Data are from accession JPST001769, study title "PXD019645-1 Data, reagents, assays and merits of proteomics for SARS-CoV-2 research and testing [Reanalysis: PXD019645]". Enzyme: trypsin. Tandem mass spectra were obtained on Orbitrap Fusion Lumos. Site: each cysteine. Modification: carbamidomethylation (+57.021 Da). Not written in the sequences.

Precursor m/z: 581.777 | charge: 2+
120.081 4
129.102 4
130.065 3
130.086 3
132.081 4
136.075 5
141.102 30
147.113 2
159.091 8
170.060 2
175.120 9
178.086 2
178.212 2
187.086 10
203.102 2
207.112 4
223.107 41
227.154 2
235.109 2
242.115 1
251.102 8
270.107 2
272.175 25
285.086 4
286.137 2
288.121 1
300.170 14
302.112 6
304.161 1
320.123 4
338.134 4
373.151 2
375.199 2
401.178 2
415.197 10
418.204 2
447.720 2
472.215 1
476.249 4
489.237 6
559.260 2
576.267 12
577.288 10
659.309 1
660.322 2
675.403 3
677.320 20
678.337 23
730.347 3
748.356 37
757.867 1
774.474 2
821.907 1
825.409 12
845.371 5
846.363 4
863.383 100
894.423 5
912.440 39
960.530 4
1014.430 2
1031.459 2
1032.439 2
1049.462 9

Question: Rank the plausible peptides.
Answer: {"LWDATSANER": 0.99}

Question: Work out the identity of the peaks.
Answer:
imm(W): 159.091
y1: 175.120
internal-DAT-H2O: 270.107
a2: 272.175
internal-DAT: 288.121
b2: 300.170
internal-WD: 302.112
y2: 304.161
internal-WDA: 373.151
y3-NH3: 401.178
b3: 415.197
y3: 418.204
y4-NH3: 472.215
y4: 489.237
y5: 576.267
y6-H2O: 659.309
y6: 677.320
y7-H2O: 730.347
y7: 748.356
y8-H2O: 845.371
y8-NH3: 846.363
y8: 863.383
y9-H2O: 1031.459
y9-NH3: 1032.439
y9: 1049.462

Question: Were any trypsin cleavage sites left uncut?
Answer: None were missed.

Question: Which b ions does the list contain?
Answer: b2 and b3.

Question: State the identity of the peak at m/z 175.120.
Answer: The ion observed at m/z 175.120 is y1. It represents the last residue (R), charge 1+.